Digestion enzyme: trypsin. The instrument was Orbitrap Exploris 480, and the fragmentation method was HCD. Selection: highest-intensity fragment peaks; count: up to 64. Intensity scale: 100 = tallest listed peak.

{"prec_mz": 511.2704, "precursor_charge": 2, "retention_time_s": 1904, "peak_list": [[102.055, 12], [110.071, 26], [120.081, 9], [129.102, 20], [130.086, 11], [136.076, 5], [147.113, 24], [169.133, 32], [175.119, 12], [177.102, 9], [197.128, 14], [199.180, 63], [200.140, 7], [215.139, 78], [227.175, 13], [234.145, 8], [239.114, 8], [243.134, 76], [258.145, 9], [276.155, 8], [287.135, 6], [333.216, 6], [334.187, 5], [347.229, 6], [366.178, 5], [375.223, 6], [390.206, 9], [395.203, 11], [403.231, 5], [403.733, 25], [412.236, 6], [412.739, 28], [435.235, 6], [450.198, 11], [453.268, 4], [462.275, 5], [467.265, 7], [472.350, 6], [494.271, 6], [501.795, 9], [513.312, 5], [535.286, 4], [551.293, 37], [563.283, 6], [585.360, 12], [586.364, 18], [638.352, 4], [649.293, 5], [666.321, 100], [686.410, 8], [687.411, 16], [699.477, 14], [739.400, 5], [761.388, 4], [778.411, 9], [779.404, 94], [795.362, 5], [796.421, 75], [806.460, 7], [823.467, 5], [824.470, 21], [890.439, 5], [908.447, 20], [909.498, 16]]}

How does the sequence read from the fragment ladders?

The 2+ precursor ion, m/z 511.2704, has neutral mass 1020.526 Da.

y series, C-terminal residue first, counted from water plus a proton (19.018):
y1 175.119: +156.101 = R
y3 395.203: +220.084 = maybe G + Y; order not shown
y4 494.271: +99.068 = V
y5 551.293: +57.022 = G
y6 666.321: +115.028 = a mass that would fit D
y7 779.404: +113.083 = L/I
y8 908.447: +129.043 = E
What is left from the last y ion to MH+: 113.09 = L/I

Reading, N- to C-terminus: LEL(115.028 Da)GV(220.084 Da)R (unresolved stretches are given as masses). L = Leu or Ile.

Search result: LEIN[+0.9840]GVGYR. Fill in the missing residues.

- N[+0.9840]: calculated 115.027, observed 115.028
- GY: calculated 220.085, observed 220.084
Its calculated mass is 1020.524 Da, and the precursor gives 1020.526.

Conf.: high
Identified fragments: y1 at 175.119, y3 at 395.203, y4 at 494.271, y5 at 551.293, y6 at 666.321, y7 at 779.404, y7 2+ at 390.206, y8 at 908.447, b2 at 243.134, y6-NH3 at 649.293, y8-H2O at 890.439, a2 at 215.139, imm. E at 102.055, imm. Y at 136.076